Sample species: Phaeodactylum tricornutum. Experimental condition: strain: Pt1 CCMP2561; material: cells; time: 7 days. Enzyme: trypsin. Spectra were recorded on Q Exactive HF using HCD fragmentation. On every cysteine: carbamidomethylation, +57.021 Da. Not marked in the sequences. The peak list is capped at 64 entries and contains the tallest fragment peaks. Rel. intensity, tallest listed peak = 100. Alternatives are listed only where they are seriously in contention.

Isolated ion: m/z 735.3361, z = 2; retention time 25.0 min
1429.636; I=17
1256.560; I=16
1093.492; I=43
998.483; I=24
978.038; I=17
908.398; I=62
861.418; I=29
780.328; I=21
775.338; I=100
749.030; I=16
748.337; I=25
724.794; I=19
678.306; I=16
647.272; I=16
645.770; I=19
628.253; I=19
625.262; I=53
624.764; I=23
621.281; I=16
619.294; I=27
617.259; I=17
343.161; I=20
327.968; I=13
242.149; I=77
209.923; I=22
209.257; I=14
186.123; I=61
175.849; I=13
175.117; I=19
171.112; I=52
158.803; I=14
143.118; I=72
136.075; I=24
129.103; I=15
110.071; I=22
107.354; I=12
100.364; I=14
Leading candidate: NVEEHLEGCGLGR (prob. 90%)
Modified residues: only the fixed ones
Molecular formula: C59H96N20O22S
Calculated mass: 1468.6729 Da
Matched intensity: 30%
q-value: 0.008
Protein's organism: Phaeodactylum tricornutum
Precursor neutral mass: 1468.658 Da
Residues whose order the peaks leave open: C9-G12
Interpreted peaks: 175.117: y1, 619.294: y6, 748.337: y7, 861.418: y8, 998.483: y9, 1256.560: y11, 678.306: y12²⁺, 343.161: b3, 908.398: b8, 186.123: a2, 110.071: imm H